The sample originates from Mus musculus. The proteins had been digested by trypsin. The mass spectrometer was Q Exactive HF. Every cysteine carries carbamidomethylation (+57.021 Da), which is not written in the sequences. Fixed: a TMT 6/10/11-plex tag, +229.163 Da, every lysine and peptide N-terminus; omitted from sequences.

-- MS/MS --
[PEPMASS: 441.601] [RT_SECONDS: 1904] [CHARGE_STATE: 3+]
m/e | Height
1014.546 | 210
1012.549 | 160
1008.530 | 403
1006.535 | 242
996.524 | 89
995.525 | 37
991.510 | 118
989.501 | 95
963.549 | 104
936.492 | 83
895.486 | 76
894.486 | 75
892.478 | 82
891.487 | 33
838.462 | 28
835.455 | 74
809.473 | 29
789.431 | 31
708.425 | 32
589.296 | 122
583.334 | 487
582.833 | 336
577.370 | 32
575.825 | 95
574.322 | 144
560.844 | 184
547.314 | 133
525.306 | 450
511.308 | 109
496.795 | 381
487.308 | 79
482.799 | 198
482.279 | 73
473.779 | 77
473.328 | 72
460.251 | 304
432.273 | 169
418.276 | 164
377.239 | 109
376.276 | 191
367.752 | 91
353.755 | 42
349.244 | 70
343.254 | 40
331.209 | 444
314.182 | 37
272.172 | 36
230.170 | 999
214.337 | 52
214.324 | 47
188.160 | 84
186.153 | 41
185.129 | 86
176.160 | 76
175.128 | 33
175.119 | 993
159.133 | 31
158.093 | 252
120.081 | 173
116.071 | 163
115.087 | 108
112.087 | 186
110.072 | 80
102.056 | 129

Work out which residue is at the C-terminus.
It is arginine (R).

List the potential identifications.
FKEEGVR, confident, 99%

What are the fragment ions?
imm E = 102.056 | imm R-NH3 = 112.087 | imm F = 120.081 | y1-NH3 = 158.093 | y1 = 175.119 | intact tag = 230.170 | y3-NH3 = 314.182 | y3 = 331.209 | a1 = 349.244 | b2++ = 367.752 | b1 = 377.239 | b3++ = 432.273 | y4 = 460.251 | y6++ = 473.779 | b4++ = 496.795 | b5++ = 525.306 | y5 = 589.296

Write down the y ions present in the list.
y1, y3, y4, y5 and y6.

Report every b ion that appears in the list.
b1, b2, b3, b4 and b5.